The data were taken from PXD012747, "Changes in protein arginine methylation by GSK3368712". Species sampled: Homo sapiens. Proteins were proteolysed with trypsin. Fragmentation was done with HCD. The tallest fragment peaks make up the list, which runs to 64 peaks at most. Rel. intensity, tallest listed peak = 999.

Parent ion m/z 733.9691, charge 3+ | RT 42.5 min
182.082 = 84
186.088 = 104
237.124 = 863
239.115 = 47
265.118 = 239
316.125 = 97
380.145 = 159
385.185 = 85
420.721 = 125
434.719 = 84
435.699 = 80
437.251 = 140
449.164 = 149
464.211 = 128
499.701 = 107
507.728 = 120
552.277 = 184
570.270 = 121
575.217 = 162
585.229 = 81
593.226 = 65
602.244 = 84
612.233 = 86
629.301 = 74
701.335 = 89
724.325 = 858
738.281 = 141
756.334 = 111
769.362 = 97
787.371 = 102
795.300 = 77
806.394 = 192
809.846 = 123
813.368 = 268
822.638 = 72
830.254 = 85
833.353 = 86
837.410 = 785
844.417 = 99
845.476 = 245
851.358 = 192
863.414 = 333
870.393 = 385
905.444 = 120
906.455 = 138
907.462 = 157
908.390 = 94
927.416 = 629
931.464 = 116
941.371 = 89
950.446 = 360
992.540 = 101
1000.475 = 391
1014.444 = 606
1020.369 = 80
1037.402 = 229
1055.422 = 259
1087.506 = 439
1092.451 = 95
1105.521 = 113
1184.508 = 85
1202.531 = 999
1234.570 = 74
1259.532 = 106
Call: GGGGSGGYYGQGGMSGGGWR[Dimethyl]GM[Oxidation]Y - good
Formula: C93H130N28O31S2 | Error: -2.0 ppm | Matched intensity: 37% | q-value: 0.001 | Protein match: Heterogeneous nuclear ribonucleoprotein H3 (HNRNPH3, P31942) | Protein's organism: Homo sapiens | Neutral mass: 2198.885 Da | Residues the ladder does not order: G1-S5, G6-Y8, Y9-Q11, G18-W19, R20-M22
Peak assignments: 182.082 y1; 570.270 y4; 813.368 y6; 870.393 y7; 435.699 y7²⁺; 927.416 y8; 464.211 y8²⁺; 1014.444 y9; 507.728 y9²⁺; 1259.532 y12; 316.125 b5; 593.226 b8; 941.371 b11; 1055.422 b13; 265.118 y2-CH4SO; 806.394 y7-CH4SO; 863.414 y8-CH4SO; 950.446 y9-CH4SO; 1184.508 y11-H2O; 575.217 b8-H2O; 738.281 b9-H2O; 795.300 b10-H2O; 1037.402 b13-H2O